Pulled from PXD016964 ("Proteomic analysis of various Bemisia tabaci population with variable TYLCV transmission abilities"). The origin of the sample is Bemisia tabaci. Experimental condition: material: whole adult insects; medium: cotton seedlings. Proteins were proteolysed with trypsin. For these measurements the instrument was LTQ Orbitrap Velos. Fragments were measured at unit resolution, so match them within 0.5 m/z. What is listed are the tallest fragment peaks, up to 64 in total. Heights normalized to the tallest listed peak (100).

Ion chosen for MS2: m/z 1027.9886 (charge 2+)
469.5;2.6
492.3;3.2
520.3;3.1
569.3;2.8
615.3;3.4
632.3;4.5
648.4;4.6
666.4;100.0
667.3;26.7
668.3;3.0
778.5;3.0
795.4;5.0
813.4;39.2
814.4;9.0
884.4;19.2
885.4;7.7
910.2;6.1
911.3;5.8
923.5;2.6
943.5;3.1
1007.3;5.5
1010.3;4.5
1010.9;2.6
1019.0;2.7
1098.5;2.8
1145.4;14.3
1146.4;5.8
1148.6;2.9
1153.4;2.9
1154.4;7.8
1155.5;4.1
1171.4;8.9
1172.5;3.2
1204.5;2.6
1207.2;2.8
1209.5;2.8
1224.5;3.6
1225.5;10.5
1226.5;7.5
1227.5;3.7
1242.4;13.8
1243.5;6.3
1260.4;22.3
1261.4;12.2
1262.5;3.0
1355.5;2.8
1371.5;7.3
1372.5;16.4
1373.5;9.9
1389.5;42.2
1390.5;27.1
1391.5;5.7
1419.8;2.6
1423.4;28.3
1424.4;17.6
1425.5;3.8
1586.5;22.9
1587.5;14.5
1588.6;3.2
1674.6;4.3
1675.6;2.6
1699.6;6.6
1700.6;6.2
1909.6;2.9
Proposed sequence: AVGQLYYDNFAFPGMAYK
Match confidence: 0.99
Alternative assignments: none in contention
Modifications: none
Molecular formula: C98H135N21O26S
Intensity explained: 85%
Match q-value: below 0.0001
Source protein: C3H1-type domain-containing protein (BEMITA_LOCUS8211, A0A9P0ADD8)
Residues: 262-279
Organism: Bemisia tabaci
Ion assignments:
469.5;2.6 <n/a>
492.3;3.2 <n/a>
520.3;3.1 <n/a>
569.3;2.8 <n/a>
615.3;3.4 <n/a>
632.3;4.5 <b6+>
648.4;4.6 <n/a>
666.4;100.0 <y6+>
667.3;26.7 <y6+ M+1>
668.3;3.0 <n/a>
778.5;3.0 <n/a>
795.4;5.0 <n/a>
813.4;39.2 <y7+>
814.4;9.0 <y7+ M+1>
884.4;19.2 <y8+>
885.4;7.7 <y8+ M+1>
910.2;6.1 <b8+>
911.3;5.8 <n/a>
923.5;2.6 <n/a>
943.5;3.1 <n/a>
1007.3;5.5 <b9-NH3+>
1010.3;4.5 <n/a>
1010.9;2.6 <n/a>
1019.0;2.7 <prec-H2O++>
1098.5;2.8 <n/a>
1145.4;14.3 <y10+>
1146.4;5.8 <y10+ M+1>
1148.6;2.9 <n/a>
1153.4;2.9 <b10-H2O+>
1154.4;7.8 <b10-NH3+>
1155.5;4.1 <b10-NH3+ M+1>
1171.4;8.9 <b10+>
1172.5;3.2 <b10+ M+1>
1204.5;2.6 <n/a>
1207.2;2.8 <n/a>
1209.5;2.8 <n/a>
1224.5;3.6 <b11-H2O+>
1225.5;10.5 <b11-NH3+>
1226.5;7.5 <b11-NH3+ M+1>
1227.5;3.7 <n/a>
1242.4;13.8 <b11+>
1243.5;6.3 <n/a>
1260.4;22.3 <y11+>
1261.4;12.2 <y11+ M+1>
1262.5;3.0 <n/a>
1355.5;2.8 <n/a>
1371.5;7.3 <b12-H2O+>
1372.5;16.4 <b12-NH3+>
1373.5;9.9 <b12-NH3+ M+1>
1389.5;42.2 <b12+>
1390.5;27.1 <b12+ M+1>
1391.5;5.7 <n/a>
1419.8;2.6 <n/a>
1423.4;28.3 <y12+>
1424.4;17.6 <y12+ M+1>
1425.5;3.8 <n/a>
1586.5;22.9 <y13+>
1587.5;14.5 <y13+ M+1>
1588.6;3.2 <n/a>
1674.6;4.3 <b15+>
1675.6;2.6 <b15+ M+1>
1699.6;6.6 <y14+>
1700.6;6.2 <y14+ M+1>
1909.6;2.9 <n/a>